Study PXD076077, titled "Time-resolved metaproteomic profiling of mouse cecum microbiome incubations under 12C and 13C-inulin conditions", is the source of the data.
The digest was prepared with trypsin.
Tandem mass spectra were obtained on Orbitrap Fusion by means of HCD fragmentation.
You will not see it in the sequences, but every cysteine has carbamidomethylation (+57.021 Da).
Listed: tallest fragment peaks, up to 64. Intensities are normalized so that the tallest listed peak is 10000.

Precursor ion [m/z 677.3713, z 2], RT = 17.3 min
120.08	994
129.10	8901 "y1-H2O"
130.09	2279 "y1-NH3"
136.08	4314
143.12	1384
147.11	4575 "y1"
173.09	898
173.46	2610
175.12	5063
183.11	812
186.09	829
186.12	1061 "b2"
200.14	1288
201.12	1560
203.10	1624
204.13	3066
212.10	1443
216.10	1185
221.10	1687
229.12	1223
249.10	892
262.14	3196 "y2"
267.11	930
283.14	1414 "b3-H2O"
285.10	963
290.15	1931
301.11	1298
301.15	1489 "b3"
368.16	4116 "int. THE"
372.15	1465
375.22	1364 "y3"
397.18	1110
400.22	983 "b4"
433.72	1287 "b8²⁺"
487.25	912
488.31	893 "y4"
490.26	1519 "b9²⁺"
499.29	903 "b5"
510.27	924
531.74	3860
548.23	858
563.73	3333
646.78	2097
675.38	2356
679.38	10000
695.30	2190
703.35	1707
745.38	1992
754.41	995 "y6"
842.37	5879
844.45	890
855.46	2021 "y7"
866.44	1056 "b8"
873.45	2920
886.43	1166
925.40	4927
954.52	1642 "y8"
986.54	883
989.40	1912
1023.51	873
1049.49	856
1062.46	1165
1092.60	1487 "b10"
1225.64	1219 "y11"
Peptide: KGDVVTHELLDK (prob. 50%) / KGDVVTHEILDK (prob. 50%)
The sequence fits with Ile and with Leu.
Observed mass: 1352.728 Da